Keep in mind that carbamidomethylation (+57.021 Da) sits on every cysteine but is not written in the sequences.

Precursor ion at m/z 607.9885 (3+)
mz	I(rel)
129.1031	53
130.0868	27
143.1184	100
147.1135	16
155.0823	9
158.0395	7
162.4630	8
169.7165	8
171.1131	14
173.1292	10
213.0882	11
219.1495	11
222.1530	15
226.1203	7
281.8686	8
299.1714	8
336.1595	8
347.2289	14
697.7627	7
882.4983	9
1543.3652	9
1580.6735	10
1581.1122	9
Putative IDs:
#1 AVQAMNPDLEGHIVSLK (very likely, 90%)
Mods: none | Calculated monoisotopic mass: 1820.9455 Da | Mass error: -1.0 ppm | Matched intensity: 67% | Protein: Ubiquitin-activating enzyme E1 1 (SMACR_01774, A0A8S9A3E3) | Measured neutral mass: 1820.944 Da | Stretches of unproven order: A1-V2, A4-L9, E10-V14, S15-L16
Explained peaks: 129.1031 -> y1-H2O, 130.0868 -> y1-NH3, 143.1184 -> a2, 147.1135 -> y1, 171.1131 -> b2, 213.0882 -> internal PD, 299.1714 -> b3, 347.2289 -> y3, 882.4983 -> y8

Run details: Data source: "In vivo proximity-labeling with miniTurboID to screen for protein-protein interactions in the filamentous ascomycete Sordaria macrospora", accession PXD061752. The sample derives from Sordaria macrospora. The sample: material: mycelium, biotin affinity-enriched proteins; medium: Biomalt maize medium. Proteolysis: trypsin. Instrument of acquisition: Q Exactive HF. These are deconvoluted peaks, so an ion of higher charge, the precursor included, can appear at its 1+ m/z.